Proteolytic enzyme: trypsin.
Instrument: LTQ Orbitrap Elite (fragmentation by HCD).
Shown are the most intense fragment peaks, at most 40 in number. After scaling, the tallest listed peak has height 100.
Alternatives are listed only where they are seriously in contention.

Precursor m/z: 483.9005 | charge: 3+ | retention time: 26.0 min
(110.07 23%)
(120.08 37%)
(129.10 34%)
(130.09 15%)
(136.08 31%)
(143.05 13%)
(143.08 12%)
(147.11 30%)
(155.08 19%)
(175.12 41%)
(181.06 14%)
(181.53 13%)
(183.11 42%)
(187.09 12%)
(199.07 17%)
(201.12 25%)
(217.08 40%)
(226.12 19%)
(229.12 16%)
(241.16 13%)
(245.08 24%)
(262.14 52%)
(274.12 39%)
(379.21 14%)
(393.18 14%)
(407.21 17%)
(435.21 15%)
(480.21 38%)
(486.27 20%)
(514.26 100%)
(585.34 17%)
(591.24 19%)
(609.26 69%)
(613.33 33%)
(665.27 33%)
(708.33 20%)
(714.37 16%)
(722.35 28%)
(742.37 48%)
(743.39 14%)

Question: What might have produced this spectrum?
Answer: REVEVEVESMDK
Certainty: 99%

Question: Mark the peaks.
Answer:
129.10  y1-H2O
130.09  y1-NH3
147.11  y1
262.14  y2
393.18  y3
480.21  y4
486.27  a4
514.26  b4
585.34  a5
591.24  y5-H2O
609.26  y5
613.33  b5
708.33  y6
714.37  a6
742.37  b6